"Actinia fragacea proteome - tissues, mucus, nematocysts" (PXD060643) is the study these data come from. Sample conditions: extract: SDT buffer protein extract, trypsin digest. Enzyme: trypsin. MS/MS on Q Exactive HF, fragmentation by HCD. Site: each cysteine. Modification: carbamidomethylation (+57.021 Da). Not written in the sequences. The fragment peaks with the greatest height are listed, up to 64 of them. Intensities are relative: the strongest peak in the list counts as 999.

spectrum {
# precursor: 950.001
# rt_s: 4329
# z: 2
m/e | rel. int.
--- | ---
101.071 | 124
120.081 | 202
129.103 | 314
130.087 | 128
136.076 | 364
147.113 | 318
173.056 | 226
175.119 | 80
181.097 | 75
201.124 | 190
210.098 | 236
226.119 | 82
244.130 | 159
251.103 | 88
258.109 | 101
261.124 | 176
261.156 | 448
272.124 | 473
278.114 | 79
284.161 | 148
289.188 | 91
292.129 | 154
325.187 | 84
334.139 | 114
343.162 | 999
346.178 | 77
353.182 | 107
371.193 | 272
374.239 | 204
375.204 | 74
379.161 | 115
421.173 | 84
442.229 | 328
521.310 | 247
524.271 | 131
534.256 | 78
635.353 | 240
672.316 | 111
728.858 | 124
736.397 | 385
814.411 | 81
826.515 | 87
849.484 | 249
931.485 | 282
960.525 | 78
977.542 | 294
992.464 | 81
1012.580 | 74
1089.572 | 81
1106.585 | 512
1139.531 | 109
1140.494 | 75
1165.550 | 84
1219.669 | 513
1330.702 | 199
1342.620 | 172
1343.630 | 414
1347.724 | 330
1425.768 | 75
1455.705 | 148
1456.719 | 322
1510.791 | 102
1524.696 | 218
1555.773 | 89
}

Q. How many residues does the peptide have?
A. The peptide has 16 residues.

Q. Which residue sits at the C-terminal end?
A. Lysine (K).

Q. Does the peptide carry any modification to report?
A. No modifications to list.

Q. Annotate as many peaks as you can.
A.
1219.669	y(10)
1106.585	y(9)
261.156	y(2)
736.397	y(6)
136.076	Y immonium
1347.724	y(11)
147.113	y(1)
129.103	y(1)-H2O
977.542	y(8)
371.193	b(4)-H2O
849.484	y(7)
521.310	y(4)
635.353	y(5)
374.239	y(3)
120.081	F immonium
1330.702	y(11)-NH3
201.124	b(2)
244.130	y(2)-NH3
292.129	internal YQ
284.161	b(3)-H2O
130.087	y(1)-NH3
101.071	Q immonium
379.161	internal SYQ
1510.791	y(12)
258.109	internal EQ
251.103	internal SY
534.256	b(5)-H2O
375.204	internal NFI

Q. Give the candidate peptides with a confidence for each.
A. LSTSYQLEQLTNFINK
Confidence: very strong, 99%

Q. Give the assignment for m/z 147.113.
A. Ion y(1) is the peak at m/z 147.113: the last residue (K), charge 1+.

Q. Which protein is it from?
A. glutamyl aminopeptidase (LOC116299877, A0A6P8I8R5, Actinia tenebrosa), residues 930 to 945.